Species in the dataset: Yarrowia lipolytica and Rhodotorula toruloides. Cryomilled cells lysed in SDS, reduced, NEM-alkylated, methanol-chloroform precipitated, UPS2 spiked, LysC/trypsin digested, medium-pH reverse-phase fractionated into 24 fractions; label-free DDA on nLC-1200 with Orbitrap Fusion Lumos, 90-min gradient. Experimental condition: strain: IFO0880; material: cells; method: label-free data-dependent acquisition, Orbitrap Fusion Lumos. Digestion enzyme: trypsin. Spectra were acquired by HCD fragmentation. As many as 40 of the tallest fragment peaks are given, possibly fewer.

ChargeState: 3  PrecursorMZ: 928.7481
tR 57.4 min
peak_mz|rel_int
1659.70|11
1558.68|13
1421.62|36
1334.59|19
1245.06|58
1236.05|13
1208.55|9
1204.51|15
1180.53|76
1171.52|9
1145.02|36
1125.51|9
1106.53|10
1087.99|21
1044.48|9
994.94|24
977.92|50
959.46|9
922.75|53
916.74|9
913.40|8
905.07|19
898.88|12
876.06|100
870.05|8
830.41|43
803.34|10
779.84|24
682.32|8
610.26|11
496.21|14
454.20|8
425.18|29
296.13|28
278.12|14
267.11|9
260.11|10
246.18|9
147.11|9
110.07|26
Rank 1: ASHEANSVSELTHSC(nem)FEPNNQMVK
ID confidence: 99%
PTMs: N-ethylmaleimide on C15
Elemental formula: C116H178N34O42S2
Precursor mass error: -2.0 ppm
Bond coverage: 18 of 23
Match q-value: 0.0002
Order not shown by the fragments: S9-L11, P18-Q21
Annotated peaks: 110.07: imm(H), 147.11: y1, 246.18: y2, 267.11: HE internal, 278.12: b3-H2O, 296.13: b3, 425.18: b4, 454.20: PNNQ internal, 496.21: b5, 610.26: b6, 682.32: b13^2, 779.84: y12^2, 830.41: y7, 876.06: y22^3, 905.07: y23^3, 913.40: b16^2, 922.75: p-H2O^3, 959.46: y8, 977.92: b17^2, 994.94: y16^2, 1044.48: y17^2, 1087.99: y18^2, 1106.53: y9, 1125.51: b11, 1145.02: y19^2, 1171.52: y20-H2O^2, 1180.53: y20^2, 1204.51: b21^2, 1208.55: b12-H2O, 1236.05: y21-H2O^2, 1245.06: y21^2, 1334.59: y10, 1421.62: y11, 1558.68: y12